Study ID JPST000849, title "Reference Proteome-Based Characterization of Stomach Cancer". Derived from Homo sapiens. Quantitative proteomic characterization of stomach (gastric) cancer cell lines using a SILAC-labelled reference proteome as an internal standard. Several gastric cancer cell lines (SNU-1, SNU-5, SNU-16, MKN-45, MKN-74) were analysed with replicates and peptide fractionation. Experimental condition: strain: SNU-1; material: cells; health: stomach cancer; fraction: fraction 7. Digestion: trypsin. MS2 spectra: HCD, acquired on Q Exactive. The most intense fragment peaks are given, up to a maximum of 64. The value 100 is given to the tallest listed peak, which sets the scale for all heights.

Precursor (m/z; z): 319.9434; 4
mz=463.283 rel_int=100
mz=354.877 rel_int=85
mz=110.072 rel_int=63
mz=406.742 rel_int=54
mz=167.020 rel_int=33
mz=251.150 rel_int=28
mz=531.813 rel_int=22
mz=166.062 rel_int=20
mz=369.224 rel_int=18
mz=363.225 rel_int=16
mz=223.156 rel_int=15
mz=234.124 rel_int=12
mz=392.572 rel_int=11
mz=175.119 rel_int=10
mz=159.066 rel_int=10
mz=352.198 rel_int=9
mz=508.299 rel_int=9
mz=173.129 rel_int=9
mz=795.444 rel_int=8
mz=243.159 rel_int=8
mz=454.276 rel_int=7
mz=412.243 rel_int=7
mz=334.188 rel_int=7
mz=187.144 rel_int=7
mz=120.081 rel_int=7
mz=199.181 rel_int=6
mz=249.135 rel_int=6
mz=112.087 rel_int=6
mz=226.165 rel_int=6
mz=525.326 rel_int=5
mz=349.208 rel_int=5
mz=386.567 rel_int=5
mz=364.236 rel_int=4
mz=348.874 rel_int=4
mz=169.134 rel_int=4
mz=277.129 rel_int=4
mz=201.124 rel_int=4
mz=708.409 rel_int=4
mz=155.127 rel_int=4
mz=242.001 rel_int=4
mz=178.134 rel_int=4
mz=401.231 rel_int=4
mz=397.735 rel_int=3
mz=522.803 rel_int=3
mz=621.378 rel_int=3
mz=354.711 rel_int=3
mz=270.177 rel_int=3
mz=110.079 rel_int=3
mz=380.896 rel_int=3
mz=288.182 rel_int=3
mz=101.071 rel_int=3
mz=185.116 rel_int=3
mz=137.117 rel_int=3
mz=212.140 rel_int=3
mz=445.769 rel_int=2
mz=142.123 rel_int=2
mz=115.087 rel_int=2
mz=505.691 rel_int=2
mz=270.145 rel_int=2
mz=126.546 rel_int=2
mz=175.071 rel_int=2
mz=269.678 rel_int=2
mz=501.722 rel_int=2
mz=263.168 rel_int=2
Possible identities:
  TIHLSSIRPPR	almost certain, 99%
Modifications: none; Calculated monoisotopic mass: 1275.7412 Da; Precursor error: +2.6 ppm; Bond coverage: 8 of 10; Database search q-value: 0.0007; Taxon: Homo sapiens
Peak labels:
mz=463.283 rel_int=100 assignment=y8++
mz=354.877 rel_int=85 assignment=y9+++
mz=110.072 rel_int=63 assignment=immonium H
mz=406.742 rel_int=54 assignment=y7++
mz=167.020 rel_int=33 assignment=unassigned
mz=251.150 rel_int=28 assignment=int(IH)
mz=531.813 rel_int=22 assignment=y9++
mz=166.062 rel_int=20 assignment=unassigned
mz=369.224 rel_int=18 assignment=y3
mz=363.225 rel_int=16 assignment=y6++
mz=223.156 rel_int=15 assignment=int(IH-CO)
mz=234.124 rel_int=12 assignment=unassigned
mz=392.572 rel_int=11 assignment=y10+++
mz=175.119 rel_int=10 assignment=y1
mz=159.066 rel_int=10 assignment=unassigned
mz=352.198 rel_int=9 assignment=b3
mz=508.299 rel_int=9 assignment=y4-NH3
mz=173.129 rel_int=9 assignment=int(LS-CO)
mz=795.444 rel_int=8 assignment=y7-NH3
mz=243.159 rel_int=8 assignment=unassigned
mz=454.276 rel_int=7 assignment=y8-H2O++
mz=412.243 rel_int=7 assignment=unassigned
mz=334.188 rel_int=7 assignment=b3-H2O
mz=187.144 rel_int=7 assignment=a2
mz=120.081 rel_int=7 assignment=unassigned
mz=199.181 rel_int=6 assignment=unassigned
mz=249.135 rel_int=6 assignment=unassigned
mz=112.087 rel_int=6 assignment=immonium R-NH3
mz=226.165 rel_int=6 assignment=unassigned
mz=525.326 rel_int=5 assignment=y4
mz=349.208 rel_int=5 assignment=unassigned
mz=386.567 rel_int=5 assignment=unassigned
mz=364.236 rel_int=4 assignment=int(IHL)
mz=348.874 rel_int=4 assignment=unassigned
mz=169.134 rel_int=4 assignment=unassigned
mz=277.129 rel_int=4 assignment=unassigned
mz=201.124 rel_int=4 assignment=int(LS)
mz=708.409 rel_int=4 assignment=y6-NH3
mz=155.127 rel_int=4 assignment=unassigned
mz=242.001 rel_int=4 assignment=unassigned
mz=178.134 rel_int=4 assignment=unassigned
mz=401.231 rel_int=4 assignment=unassigned
mz=397.735 rel_int=3 assignment=y7-H2O++
mz=522.803 rel_int=3 assignment=y9-H2O++
mz=621.378 rel_int=3 assignment=y5-NH3
mz=354.711 rel_int=3 assignment=y6-NH3++
mz=270.177 rel_int=3 assignment=unassigned
mz=110.079 rel_int=3 assignment=unassigned
mz=380.896 rel_int=3 assignment=unassigned
mz=288.182 rel_int=3 assignment=unassigned
mz=101.071 rel_int=3 assignment=unassigned
mz=185.116 rel_int=3 assignment=y3++
mz=137.117 rel_int=3 assignment=unassigned
mz=212.140 rel_int=3 assignment=unassigned
mz=445.769 rel_int=2 assignment=b8-H2O++
mz=142.123 rel_int=2 assignment=unassigned
mz=115.087 rel_int=2 assignment=unassigned
mz=505.691 rel_int=2 assignment=unassigned
mz=270.145 rel_int=2 assignment=unassigned
mz=126.546 rel_int=2 assignment=unassigned
mz=175.071 rel_int=2 assignment=int(SS)
mz=269.678 rel_int=2 assignment=unassigned
mz=501.722 rel_int=2 assignment=unassigned
mz=263.168 rel_int=2 assignment=y4++